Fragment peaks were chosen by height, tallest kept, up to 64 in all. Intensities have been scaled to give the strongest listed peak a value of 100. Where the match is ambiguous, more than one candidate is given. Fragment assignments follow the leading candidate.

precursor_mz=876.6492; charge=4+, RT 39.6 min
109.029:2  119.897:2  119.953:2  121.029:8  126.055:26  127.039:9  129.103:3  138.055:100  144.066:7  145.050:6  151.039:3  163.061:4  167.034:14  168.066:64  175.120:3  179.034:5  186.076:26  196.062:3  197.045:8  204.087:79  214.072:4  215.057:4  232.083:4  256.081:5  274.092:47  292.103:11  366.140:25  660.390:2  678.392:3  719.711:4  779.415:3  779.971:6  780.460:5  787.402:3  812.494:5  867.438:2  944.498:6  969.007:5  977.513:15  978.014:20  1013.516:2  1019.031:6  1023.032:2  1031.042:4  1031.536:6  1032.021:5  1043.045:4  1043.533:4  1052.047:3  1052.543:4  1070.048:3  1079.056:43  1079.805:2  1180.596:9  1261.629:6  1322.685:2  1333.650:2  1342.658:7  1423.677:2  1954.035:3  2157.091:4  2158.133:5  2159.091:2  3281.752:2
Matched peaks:
- 175.120: y1
- 678.392: y5
- 944.498: y7
- 1322.685: y10
- 138.055: HexNAc fragment
- 144.066: HexNAc fragment
- 168.066: HexNAc-2H2O
- 186.076: HexNAc-H2O
- 204.087: HexNAc
- 274.092: NeuAc-H2O
- 292.103: NeuAc
- 366.140: HexHexNAc
- 719.711: Y1^3+
- 787.402: Y2^3+
- 977.513: Y0^2+
- 1079.056: Y1^2+
- 1180.596: Y2^2+
- 1261.629: Y3^2+
- 1342.658: Y4^2+
- 1423.677: Y5^2+
- 1954.035: Y0
- 2157.091: Y1
- 978.014: Y0^2+ iso1
Suggested sequence: KFLN[+1548.5448]ESYKHEQVYIR picked at isotope +1 (very likely)
Formula: C149H232N28O68 | Calculated monoisotopic mass: 3501.5557 Da | Matched intensity: 71% | Backbone bonds with an ion: 4 of 14 | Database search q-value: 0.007 | Protein: Prostatic acid phosphatase (ACP3, P15309) | Residues: 91-105 | Observed mass: 3502.568 Da (M+1 peak) | Stretches of unproven order: K1-E5, S6-K8, H9-E10, Q11-I14

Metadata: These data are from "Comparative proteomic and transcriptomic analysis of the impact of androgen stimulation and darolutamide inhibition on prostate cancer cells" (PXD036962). Species: Homo sapiens. Androgen-sensitive VCaP prostate cancer cells were stimulated with the synthetic androgen R1881 and treated with the AR antagonist darolutamide, and profiled by label-free proteomics at two time points. The study compares protein responses with transcript responses to androgen stimulation and AR inhibition. The sample: strain: VCaP; material: prostate cancer cell line. enzyme=trypsin. Instrument and fragmentation method: Q Exactive Plus, HCD.